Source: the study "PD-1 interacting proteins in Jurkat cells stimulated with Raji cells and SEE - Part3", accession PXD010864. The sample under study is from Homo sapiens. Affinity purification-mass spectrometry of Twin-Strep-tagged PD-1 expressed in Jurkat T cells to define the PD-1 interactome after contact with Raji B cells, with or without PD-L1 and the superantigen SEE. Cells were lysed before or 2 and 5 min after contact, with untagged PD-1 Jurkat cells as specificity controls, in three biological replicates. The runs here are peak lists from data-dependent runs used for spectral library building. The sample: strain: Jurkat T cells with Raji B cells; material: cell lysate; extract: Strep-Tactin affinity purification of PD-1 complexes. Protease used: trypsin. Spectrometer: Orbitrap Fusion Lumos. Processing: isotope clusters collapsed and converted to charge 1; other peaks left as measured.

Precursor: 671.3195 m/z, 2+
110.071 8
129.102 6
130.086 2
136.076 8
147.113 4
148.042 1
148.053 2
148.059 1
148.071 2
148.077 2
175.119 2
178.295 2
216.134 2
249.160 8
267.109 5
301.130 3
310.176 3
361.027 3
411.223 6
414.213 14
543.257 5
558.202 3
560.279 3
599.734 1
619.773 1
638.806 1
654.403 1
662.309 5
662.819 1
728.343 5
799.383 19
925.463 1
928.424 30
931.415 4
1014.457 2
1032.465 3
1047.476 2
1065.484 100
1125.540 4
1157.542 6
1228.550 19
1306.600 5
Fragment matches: y1+ at 147.113; y2+ at 310.176; y3+ at 411.223; y6+ at 728.343; y7+ at 799.383; y8+ at 928.424; y9+ at 1065.484; y10+ at 1228.550; b3+ at 414.213; b4+ at 543.257; b8+ at 931.415; b9+ at 1032.465; y1-H2O+ at 129.102; y1-NH3+ at 130.086; y9-H2O+ at 1047.476; b9-H2O+ at 1014.457; a2+ at 249.160; precursor-H2O++ at 662.309; internal-HE at 267.109; internal-YH at 301.130; imm H at 110.071; imm Y at 136.076
Leading candidate: LYHEATTDTYK
Posterior probability: 99%
Mods: none; Chemical formula: C60H88N14O21; Precursor mass error: -0.3 ppm; Organism: Homo sapiens; Observed mass: 1340.624 Da